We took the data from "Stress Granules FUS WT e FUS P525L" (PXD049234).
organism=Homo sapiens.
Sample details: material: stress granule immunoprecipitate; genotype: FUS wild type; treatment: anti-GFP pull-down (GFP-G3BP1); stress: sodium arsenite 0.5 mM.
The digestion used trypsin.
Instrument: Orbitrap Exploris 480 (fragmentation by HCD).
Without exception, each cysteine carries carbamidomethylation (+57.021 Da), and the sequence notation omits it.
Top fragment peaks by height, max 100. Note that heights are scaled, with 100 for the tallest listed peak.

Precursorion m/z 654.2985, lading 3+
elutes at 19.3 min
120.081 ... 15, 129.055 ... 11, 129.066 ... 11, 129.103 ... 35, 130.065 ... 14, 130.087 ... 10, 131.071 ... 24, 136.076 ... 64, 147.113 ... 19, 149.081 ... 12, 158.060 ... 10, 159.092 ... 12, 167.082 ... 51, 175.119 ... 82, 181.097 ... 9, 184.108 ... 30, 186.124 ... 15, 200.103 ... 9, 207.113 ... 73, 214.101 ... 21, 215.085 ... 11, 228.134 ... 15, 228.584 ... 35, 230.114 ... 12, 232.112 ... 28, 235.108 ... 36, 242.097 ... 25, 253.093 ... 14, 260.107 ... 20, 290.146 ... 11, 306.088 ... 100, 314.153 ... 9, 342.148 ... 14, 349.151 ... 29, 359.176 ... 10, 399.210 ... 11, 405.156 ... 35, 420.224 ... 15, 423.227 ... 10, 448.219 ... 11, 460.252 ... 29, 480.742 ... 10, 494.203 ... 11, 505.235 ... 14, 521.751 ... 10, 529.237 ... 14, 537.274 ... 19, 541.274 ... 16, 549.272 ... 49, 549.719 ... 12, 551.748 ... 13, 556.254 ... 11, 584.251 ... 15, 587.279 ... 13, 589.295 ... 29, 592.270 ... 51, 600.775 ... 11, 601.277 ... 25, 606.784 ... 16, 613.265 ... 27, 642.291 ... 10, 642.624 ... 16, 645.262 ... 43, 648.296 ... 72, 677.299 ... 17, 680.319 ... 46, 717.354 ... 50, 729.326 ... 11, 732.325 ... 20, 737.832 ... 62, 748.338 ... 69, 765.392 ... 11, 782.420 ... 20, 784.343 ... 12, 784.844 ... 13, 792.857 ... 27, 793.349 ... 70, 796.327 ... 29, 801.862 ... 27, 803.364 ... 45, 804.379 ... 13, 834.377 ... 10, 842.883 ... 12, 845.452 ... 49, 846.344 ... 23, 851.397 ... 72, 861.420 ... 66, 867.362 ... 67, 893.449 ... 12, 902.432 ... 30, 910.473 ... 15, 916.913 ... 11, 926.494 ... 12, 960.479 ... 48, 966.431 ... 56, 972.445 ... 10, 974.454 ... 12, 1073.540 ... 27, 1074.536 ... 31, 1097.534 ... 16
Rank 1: QMVQDFDHDKQEAVDR - 99%
Calculated monoisotopic mass: 1959.8745 Da
Protein match: Centrosomal protein of 152 kDa (CEP152, O94986)
Position in protein: 658-673
Organism: Homo sapiens
Interpreted peaks: {"120.081": "F immonium", "175.119": "y1", "232.112": "a2", "242.097": "b2-H2O", "260.107": "b2", "290.146": "y2", "342.148": "b3-NH3", "359.176": "b3", "423.227": "y7²⁺", "460.252": "y4", "480.742": "y8²⁺", "549.272": "y9²⁺", "549.719": "b9-H2O²⁺", "584.251": "b5-H2O", "589.295": "y5", "606.784": "y10²⁺", "648.296": "parent-H2O³⁺", "680.319": "y11²⁺", "717.354": "y6", "729.326": "y12-NH3²⁺", "737.832": "y12²⁺", "792.857": "y13-H2O²⁺", "793.349": "y13-NH3²⁺", "801.862": "y13²⁺", "842.883": "y14-NH3²⁺", "845.452": "y7", "846.344": "b7-H2O", "851.397": "y14²⁺", "916.913": "y15²⁺", "960.479": "y8", "1097.534": "y9"}